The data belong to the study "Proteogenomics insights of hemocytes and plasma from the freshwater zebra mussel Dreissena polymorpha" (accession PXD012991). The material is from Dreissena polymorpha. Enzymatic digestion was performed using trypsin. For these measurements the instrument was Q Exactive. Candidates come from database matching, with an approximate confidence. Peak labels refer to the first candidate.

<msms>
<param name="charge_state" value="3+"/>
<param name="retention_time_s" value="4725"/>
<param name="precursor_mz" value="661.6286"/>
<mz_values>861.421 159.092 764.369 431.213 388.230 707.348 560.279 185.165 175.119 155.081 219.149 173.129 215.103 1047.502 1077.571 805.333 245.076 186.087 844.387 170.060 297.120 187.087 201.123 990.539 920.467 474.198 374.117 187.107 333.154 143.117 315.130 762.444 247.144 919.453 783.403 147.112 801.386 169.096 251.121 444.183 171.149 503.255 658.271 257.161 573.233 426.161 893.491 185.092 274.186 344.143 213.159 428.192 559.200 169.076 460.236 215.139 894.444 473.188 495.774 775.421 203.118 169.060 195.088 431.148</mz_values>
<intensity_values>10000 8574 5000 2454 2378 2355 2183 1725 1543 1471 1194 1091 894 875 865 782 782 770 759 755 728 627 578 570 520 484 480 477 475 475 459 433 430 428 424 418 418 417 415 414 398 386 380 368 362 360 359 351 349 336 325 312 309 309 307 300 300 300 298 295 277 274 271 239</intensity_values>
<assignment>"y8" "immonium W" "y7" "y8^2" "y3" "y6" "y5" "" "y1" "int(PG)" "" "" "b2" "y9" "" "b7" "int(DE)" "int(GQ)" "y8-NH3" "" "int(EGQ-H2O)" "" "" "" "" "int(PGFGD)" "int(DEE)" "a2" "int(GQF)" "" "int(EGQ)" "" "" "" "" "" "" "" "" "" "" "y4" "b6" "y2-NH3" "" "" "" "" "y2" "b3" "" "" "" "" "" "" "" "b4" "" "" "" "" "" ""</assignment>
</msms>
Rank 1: VDEEGQFMWPGFGDNVR
Probability correct: 99%
Runners-up: -
Modifications: none | Elemental formula: C88H123N23O28S | Error: +0.6 ppm | Bonds covered: 14 of 16 | Species: Dreissena polymorpha | Stretches of unproven order: V1-D2, G5-Q6